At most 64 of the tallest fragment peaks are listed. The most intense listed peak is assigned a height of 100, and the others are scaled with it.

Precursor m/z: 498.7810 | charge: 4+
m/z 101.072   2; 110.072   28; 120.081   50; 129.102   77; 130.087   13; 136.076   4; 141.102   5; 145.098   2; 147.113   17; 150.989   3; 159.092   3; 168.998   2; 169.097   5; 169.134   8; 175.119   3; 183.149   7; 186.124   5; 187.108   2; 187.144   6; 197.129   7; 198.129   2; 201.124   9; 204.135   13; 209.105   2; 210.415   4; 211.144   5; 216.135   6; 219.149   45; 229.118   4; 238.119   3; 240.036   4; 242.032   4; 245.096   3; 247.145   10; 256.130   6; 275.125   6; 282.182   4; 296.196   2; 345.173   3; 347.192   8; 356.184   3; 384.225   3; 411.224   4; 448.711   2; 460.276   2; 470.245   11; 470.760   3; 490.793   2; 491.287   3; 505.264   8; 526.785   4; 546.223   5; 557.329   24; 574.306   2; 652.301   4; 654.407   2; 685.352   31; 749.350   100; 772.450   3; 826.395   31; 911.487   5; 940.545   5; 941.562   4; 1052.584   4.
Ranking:
- HHVLSHDIIPASKPIAEK	near certain, 99%
Modified residues: none
Elemental formula: C90H146N26O25
Monoisotopic mass: 1991.0952 Da
Precursor error: -0.2 ppm
Matched intensity: 39%
Backbone bonds with an ion: 11 of 17
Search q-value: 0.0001
Protein match: Uncharacterized HTH-type transcriptional regulator YurK (yurK, O32152)
Protein positions: 101-118
Organism: Bacillus subtilis
Precursor neutral mass: 1991.095 Da
Order taken from the database: V3-S5, P10-A11, S12-K13, A16-E17
Fragment ions:
147.113,y1
347.192,y3
460.276,y4
557.329,y5
772.450,y7
940.545,y9
275.125,b2
574.306,b5
356.184,b6++
826.395,b7
470.245,b8++
526.785,b9++
129.102,y1-H2O
130.087,y1-NH3
238.119,internal-PAS-H2O
256.130,internal-PAS
282.182,internal-IPA
384.225,internal-PASK
411.224,internal-PIAE
110.072,immonium H

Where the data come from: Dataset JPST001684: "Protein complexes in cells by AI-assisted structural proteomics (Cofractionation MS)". Species sampled: Bacillus subtilis subsp. subtilis str. 168. The sample: strain: 168. Enzymatic digestion was performed using trypsin. Mass spectrometer: Q Exactive.